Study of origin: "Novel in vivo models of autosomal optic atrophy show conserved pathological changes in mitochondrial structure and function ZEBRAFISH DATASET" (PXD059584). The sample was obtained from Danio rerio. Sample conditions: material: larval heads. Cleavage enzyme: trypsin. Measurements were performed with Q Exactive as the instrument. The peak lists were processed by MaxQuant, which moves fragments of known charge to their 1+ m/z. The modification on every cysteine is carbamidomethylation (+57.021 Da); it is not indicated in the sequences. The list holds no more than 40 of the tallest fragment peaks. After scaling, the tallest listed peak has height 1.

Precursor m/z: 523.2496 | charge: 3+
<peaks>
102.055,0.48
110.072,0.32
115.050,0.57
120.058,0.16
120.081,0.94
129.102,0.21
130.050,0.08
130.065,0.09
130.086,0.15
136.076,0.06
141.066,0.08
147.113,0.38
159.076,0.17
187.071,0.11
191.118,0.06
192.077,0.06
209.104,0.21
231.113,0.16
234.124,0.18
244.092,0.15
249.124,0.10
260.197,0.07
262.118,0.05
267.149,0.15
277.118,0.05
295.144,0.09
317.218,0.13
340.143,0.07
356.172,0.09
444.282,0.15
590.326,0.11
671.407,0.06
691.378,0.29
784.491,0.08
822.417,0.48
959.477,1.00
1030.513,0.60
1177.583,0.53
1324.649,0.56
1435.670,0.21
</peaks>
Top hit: GGEFFAHMTSWGLK
ID confidence: 0.99
Mods: none | Chemical formula: C73H102N18O19S | Calculated mass: 1566.7289 Da | Mass error: -1.3 ppm | Explained intensity: 87% | Organism: Danio rerio | Precursor neutral mass: 1566.727 Da | Residues the ladder does not order: S10-W11
Assigned peaks: 147.113 = y1 +K; 260.197 = y2 +L; 317.218 = y3 +G; 590.326 = y5 +SW; 691.378 = y6 +T; 822.417 = y7 +M; 959.477 = y8 +H; 1030.513 = y9 +A; 1177.583 = y10 +F; 1324.649 = y11 +F; 115.050 = b2 +GG; 244.092 = b3 +E; 129.102 = y1-H2O; 130.086 = y1-NH3; 1435.670 = y12-H2O; 159.076 = GE-CO internal; 187.071 = GE internal; 209.104 = AH internal; 249.124 = EF-CO internal; 267.149 = FF-CO internal; 277.118 = EF internal; 295.144 = FF internal; 340.143 = AHM internal; 356.172 = FAH internal; 102.055 = imm(E); 110.072 = imm(H); 120.081 = imm(F)